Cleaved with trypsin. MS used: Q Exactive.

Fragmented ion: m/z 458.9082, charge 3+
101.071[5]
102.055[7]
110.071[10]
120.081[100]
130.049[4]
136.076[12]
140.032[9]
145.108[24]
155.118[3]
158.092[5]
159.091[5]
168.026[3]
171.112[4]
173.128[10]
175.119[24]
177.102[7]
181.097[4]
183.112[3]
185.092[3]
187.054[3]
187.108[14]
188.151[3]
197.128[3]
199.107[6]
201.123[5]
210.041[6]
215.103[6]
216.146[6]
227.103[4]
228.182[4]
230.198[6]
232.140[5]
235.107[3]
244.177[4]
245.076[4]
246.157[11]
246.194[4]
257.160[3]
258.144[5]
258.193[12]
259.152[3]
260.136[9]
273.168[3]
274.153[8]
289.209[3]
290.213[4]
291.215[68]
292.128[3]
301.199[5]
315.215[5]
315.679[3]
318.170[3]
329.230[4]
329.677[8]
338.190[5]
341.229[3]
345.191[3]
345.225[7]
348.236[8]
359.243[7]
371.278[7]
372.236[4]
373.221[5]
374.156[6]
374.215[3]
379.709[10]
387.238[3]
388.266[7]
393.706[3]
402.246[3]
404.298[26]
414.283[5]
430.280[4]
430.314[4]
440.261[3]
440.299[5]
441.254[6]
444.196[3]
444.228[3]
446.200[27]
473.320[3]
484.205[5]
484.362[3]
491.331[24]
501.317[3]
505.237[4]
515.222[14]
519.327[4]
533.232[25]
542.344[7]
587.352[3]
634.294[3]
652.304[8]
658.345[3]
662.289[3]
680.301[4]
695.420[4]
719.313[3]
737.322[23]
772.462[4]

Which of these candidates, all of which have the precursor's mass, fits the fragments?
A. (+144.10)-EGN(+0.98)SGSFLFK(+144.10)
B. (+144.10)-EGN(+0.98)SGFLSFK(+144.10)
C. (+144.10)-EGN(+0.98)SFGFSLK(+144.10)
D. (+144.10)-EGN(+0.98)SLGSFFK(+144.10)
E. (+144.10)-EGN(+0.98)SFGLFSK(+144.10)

It's C: (+144.10)-EGN(+0.98)SFGFSLK(+144.10). Matches (b and y ions) = 4 for A, 5 for B, 9 for C, 4 for D and 7 for E.

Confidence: secure
Peak labels: {"F immonium": 120.081, "y1+": 291.215, "b3+": 446.200, "y2+": 404.298, "b4+": 533.232, "y3+": 491.331, "whole tag": 145.108, "b6+": 737.322, "b4-H2O+": 515.222, "a1+": 246.157, "int(SL-CO)": 173.128, "b1+": 274.153, "a5+": 652.304, "E immonium": 102.055, "int(SL)": 201.123, "y5+": 695.420, "a4+": 505.237, "b5+": 680.301, "int(SF)": 235.107, "b6-H2O+": 719.313, "b5-H2O+": 662.289, "int(SFG)": 292.128, "y3-H2O+": 473.320, "int(SL-H2O)": 183.112}